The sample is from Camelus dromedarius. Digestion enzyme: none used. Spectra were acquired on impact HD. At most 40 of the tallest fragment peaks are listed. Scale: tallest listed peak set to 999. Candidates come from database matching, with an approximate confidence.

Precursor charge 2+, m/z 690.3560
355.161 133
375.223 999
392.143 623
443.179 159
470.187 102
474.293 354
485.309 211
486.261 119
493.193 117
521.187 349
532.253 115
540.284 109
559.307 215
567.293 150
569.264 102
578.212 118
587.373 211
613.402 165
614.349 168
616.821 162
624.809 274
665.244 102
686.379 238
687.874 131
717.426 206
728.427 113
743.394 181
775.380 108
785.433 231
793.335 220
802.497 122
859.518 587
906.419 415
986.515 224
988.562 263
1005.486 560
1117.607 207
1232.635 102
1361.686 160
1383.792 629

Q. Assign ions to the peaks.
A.
- 375.22: y3
- 474.29: y4
- 587.37: y5
- 802.50: y7
- 859.52: y8
- 988.56: y9
- 1117.61: y10
- 559.31: y10(2+)
- 1232.64: y11
- 616.82: y11(2+)
- 392.14: b3
- 521.19: b4
- 578.21: b5
- 665.24: b6
- 793.34: b7
- 906.42: b8
- 1005.49: b9
- 567.29: b10(2+)
- 624.81: b11(2+)
- 493.19: a4

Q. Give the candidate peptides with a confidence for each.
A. FDEEGSKIVKDL (confident)

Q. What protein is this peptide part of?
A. Phosphoglycerate kinase (Cadr_000003108, A0A5N4C286), residues 258 to 269.

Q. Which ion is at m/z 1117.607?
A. Assignment for m/z 1117.607: y10, i.e. the last 10 residues (EEGSKIVKDL), charge 1+.

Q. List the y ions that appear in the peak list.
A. y3, y4, y5, y7, y8, y9, y10 and y11.

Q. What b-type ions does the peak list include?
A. b3, b4, b5, b6, b7, b8, b9, b10 and b11.